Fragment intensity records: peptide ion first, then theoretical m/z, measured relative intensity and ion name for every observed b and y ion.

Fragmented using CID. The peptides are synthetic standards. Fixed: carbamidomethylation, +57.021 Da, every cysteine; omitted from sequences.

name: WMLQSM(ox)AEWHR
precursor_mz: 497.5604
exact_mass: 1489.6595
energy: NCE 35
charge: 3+
Mz: [156.593,175.119,249.632,312.178,314.154,318.127,349.672,423.190,431.211,466.706,498.257,530.735,559.270,587.277,627.300,646.302,652.797,658.781,698.337,793.337,864.374,932.404,993.417]
rel: [1,6,4,6,4,12,8,4,4,11,2,14,2,100,13,2,50,2,7,4,1,1,1]
label: ["y2^2+","y1","y3^2+","y2","y4^2+","b2","y5^2+","y6^2+","b3","y7^2+","y3","y8^2+","b4","y9^2+","y4","b5","y10^2+","b10^2+","y5","b6","b7","y7","b8"]

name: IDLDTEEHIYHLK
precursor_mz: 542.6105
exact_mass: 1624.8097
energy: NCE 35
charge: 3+
Mz: [199.132,229.118,260.197,280.663,337.205,342.202,397.256,405.735,457.229,470.256,477.214,533.756,534.777,558.277,560.319,585.301,615.288,642.815,673.403,683.817,687.320,740.359,810.462,816.362,939.505,953.421,1066.505,1068.547,1169.595,1229.568,1366.627]
rel: [1,85,3,1,1,10,4,4,10,12,3,10,12,1,9,99,1,100,6,9,3,8,4,1,3,2,1,1,1,1,1]
label: ["y3^2+","b2","y2","y4^2+","y5^2+","b3","y3","y6^2+","b4","y7^2+","b8^2+","b9^2+","y8^2+","b5","y4","y9^2+","b10^2+","y10^2+","y5","b11^2+","b6","b12^2+","y6","b7","y7","b8","b9","y8","y9","b10","b11"]

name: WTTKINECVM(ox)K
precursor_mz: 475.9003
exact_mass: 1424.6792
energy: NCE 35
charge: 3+
Mz: [147.113,147.578,197.112,259.142,277.127,288.134,294.148,315.684,341.649,372.706,389.182,393.217,398.670,437.227,517.242,517.277,519.260,553.247,566.776,569.783,620.307,630.361,640.294,682.290,744.404,796.333,909.417,1033.477]
rel: [2,2,2,1,2,12,4,1,5,2,1,7,3,4,3,3,6,11,1,78,100,7,42,5,1,3,2,1]
label: ["y1","y2^2+","y3^2+","b4^2+","y4^2+","b2","y2","b5^2+","y5^2+","b6^2+","b3","y3","y6^2+","b7^2+","b8^2+","b4","y8^2+","y4","b9^2+","y9^2+","y10^2+","b5","b10^2+","y5","b6","y6","y7","b8"]